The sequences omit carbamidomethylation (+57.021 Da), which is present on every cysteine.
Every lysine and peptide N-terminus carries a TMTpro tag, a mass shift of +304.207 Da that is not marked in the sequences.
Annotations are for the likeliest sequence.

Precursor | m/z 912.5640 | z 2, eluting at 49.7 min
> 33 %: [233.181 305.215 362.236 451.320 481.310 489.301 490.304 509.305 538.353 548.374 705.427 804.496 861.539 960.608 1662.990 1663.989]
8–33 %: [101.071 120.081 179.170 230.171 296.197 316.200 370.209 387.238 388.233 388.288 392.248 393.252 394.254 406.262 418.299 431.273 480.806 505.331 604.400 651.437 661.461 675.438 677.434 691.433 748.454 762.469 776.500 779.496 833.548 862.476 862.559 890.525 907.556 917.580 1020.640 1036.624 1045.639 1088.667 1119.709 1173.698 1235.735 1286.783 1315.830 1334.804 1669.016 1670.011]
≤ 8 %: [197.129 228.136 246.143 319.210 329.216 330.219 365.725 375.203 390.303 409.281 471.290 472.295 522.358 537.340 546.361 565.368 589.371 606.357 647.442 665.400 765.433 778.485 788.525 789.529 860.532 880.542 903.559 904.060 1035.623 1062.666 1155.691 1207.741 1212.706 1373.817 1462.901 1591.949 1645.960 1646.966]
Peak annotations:
451.320: y1
538.353: y2
651.437: y3
779.496: y4
907.556: y5
1020.640: y6
1119.709: y7
1315.830: y9
1462.901: y10
362.236: b1
509.305: b2
606.357: b3
705.427: b4
804.496: b5
917.580: b6
1045.639: b7
1173.698: b8
1286.783: b9
1373.817: b10
762.469: y4-NH3
890.525: y5-NH3
1155.691: b8-H2O
481.310: a2
677.434: a4
776.500: a5
903.559: parent-H2O++
904.060: parent-NH3++
296.197: int. PVV
370.209: int. LQQ
409.281: int. PVVL
537.340: int. PVVLQ
665.400: int. PVVLQQ
101.071: imm. Q
120.081: imm. F
305.215: tag ion
Peptide: GFPVVLQQISK
Confidence in the match: confident
Modified residues: only the fixed ones
Molecular formula: C73[13C]14H144N16[15N]4O21
Share of listed intensity explained: 43%
Bond coverage: 10 of 10
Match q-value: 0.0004
Protein match: Zinc finger FYVE domain-containing protein 26 (ZFYVE26, Q68DK2)
Protein positions: 1022-1032
Organism: Homo sapiens
Neutral mass: 1823.113 Da

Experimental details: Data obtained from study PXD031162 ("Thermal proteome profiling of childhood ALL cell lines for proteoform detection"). The sample was obtained from Homo sapiens. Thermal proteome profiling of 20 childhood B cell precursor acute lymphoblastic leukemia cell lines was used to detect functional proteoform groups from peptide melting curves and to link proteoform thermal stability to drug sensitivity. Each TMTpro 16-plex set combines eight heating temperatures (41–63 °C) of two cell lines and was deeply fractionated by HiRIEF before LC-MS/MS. Proteins were proteolysed with trypsin. Acquisition details: instrument Q Exactive HF, fragmentation HCD.